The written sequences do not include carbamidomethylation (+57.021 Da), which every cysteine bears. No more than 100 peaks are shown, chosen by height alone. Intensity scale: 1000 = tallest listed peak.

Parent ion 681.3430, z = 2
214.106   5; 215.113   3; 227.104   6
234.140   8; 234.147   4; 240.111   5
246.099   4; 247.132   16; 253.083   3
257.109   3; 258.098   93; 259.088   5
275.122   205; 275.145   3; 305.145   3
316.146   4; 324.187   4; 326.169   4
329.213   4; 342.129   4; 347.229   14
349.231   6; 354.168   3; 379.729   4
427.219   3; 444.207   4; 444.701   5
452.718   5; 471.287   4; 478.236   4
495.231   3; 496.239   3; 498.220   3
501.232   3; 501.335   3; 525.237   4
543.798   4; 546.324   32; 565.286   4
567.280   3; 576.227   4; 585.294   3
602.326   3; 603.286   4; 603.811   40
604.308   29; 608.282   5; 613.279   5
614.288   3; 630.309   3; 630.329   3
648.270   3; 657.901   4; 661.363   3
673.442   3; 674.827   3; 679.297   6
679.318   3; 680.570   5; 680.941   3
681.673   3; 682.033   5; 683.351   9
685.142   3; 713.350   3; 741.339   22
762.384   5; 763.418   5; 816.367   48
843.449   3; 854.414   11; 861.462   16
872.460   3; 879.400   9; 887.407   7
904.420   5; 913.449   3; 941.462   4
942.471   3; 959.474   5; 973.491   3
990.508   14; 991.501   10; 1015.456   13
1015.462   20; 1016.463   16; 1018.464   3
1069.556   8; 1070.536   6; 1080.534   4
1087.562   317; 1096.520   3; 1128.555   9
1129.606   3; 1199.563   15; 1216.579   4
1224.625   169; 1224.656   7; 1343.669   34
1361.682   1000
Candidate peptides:
- HHPEVTDAQISK - 99%
Calculated mass: 1360.6735 Da; Bond coverage: 8 of 11; Protein's organism: Caulobacter vibrioides; Neutral mass: 1360.671 Da; Stretches of unproven order: V5-D7, S11-K12
Peaks accounted for: 227.104 internal PE | 234.147 y2 | 247.132 a2 | 275.122 b2 | 326.169 internal PEV | 329.213 y3-H2O | 347.229 y3 | 354.168 b3-H2O | 427.219 internal PEVT | 444.207 b8++ | 546.324 y5 | 603.811 y11-H2O++ | 604.308 y11-H2O++ isotope | 613.279 internal PEVTDA | 816.367 b7 | 843.449 y8-H2O | 861.462 y8 | 887.407 b8 | 973.491 y9-NH3 | 990.508 y9 | 1015.456 b9 | 1016.463 b9 isotope | 1069.556 y10-H2O | 1070.536 y10-NH3 | 1087.562 y10 | 1128.555 b10 | 1224.625 y11 | 1361.682 prec

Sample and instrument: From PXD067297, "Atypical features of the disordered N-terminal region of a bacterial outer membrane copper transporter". This one is from Caulobacter vibrioides NA1000. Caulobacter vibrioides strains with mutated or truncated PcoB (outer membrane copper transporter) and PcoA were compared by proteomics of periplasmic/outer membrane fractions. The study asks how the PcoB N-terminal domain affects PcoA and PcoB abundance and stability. Experimental condition: strain: NA1000; medium: PYE. Proteins were proteolysed with trypsin. Data were collected on timsTOF Pro.